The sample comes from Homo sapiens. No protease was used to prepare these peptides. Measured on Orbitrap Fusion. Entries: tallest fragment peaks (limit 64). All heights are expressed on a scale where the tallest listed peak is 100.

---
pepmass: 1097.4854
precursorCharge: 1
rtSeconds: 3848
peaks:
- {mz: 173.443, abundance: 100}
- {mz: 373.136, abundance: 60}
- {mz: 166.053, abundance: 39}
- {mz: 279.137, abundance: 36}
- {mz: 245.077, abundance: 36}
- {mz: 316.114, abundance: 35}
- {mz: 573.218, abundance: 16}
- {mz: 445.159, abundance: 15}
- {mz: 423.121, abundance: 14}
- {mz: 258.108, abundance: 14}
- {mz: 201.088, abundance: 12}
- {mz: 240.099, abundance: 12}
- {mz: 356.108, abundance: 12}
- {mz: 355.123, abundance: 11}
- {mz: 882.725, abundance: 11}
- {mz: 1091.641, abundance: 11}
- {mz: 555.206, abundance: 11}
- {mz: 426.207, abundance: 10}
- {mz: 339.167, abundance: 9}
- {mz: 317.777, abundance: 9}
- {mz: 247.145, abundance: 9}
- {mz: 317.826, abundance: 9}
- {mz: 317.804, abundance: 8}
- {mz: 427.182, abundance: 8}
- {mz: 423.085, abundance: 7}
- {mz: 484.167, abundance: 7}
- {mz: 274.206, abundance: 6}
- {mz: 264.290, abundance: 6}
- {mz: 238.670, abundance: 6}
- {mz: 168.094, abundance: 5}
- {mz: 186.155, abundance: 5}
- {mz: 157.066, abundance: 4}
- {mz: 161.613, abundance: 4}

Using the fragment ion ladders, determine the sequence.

Neutral mass 1096.478 Da (precursor m/z 1097.4854, 1+).

y series (read from the C-terminus; start 19.018, water plus a proton):
y1 166.053: +147.035 = M(+15.99)
y2 279.137: +113.084 = L/I
y3 426.207: +147.070 = F
End of the y ladder to MH+: 671.28 = an unread stretch

b ladder from the N-terminus, baseline proton = 1.007:
b2 201.088: +200.081 = a gap that fits A + E, or C + P (order open)
b3 316.114: +115.026 = D
b4 445.159: +129.045 = E
b5 573.218: +128.059 = Q

Joining the ladders at b 573.218 and y 426.207: 99.07 = V

Putting the steps together: <200.081>DEQVFLM(ox). This is not a full sequence. L stands for leucine or isoleucine, which have the same mass.

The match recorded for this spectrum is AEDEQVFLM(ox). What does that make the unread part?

- AE: calculated 200.080, observed 200.081
Its calculated mass is 1096.475 Da, and the precursor gives 1096.478.

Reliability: high
Peak identities: 373.136 is int. DEQ; 166.053 is y(1); 279.137 is y(2); 316.114 is b(3); 573.218 is b(5); 445.159 is b(4); 201.088 is b(2); 355.123 is int. DEQ-H2O; 555.206 is b(5)-H2O; 426.207 is y(3)